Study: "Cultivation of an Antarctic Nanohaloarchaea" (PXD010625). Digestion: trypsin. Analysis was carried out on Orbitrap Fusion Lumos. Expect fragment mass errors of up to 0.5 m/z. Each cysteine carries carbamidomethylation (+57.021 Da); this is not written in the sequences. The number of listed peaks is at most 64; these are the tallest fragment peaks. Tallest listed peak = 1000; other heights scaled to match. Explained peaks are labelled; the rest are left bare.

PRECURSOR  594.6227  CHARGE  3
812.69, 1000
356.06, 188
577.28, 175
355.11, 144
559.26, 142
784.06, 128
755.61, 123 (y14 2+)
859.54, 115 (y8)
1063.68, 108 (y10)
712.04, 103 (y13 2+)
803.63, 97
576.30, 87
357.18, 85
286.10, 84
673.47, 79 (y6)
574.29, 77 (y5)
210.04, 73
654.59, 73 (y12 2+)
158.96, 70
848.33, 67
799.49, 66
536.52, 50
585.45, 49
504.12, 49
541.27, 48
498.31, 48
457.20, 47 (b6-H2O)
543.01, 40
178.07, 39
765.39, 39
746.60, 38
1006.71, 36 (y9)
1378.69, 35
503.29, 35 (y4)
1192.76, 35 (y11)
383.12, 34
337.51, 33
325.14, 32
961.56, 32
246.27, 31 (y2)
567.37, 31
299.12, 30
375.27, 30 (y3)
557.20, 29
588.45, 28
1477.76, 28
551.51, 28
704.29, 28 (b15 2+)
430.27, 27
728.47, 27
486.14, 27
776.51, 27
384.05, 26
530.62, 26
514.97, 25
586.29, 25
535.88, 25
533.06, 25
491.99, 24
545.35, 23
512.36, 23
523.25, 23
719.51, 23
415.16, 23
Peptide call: AGGSSDDEGFSVVAKEVK
Conf.: 0.99
Modified residues: none
Calculated monoisotopic mass: 1780.8479 Da
Mass error: -0.9 ppm
Cleavages seen: 12 of 17
Precursor neutral mass: 1780.846 Da
Peptide ends: one end was not made by the enzyme
Order taken from the database: A1-S4, S11-V12, V17-K18